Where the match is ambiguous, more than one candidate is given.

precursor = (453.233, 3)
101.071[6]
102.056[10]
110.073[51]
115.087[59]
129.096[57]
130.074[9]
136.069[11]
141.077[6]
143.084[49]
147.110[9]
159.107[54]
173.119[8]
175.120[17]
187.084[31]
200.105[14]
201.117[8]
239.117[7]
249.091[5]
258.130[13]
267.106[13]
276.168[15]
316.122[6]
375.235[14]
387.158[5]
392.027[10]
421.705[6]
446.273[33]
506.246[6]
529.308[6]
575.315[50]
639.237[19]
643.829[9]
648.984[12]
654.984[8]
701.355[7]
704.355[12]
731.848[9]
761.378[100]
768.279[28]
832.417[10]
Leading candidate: AGGGSAAGKGDAPSVR
ID confidence: 90%
Modifications: none
Chemical formula: C54H92N20O21
Calculated monoisotopic mass: 1356.6746 Da
Measured neutral mass: 1356.677 Da
Order not shown by the fragments: G2-K9, G10-D11, A12-V15
What each peak is: 175.12 (y1+), 529.31 (y5+), 701.36 (y7+), 643.83 (y15++), 101.07 (a2+)

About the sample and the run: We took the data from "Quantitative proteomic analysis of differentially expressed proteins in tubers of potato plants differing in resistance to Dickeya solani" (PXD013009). The sample derives from Solanum tuberosum. The study compares tuber proteomes of potato cultivars and diploid Solanum hybrid clones that are highly resistant or susceptible to the soft-rot bacterium Dickeya solani. Tubers were wounded and inoculated with bacteria, mock-inoculated with water, or left intact, and sampled 8 hours later for label-free proteomics. Recorded for this sample: material: tuber tissue. Enzyme used for proteolysis: trypsin. Instrument | Q Exactive.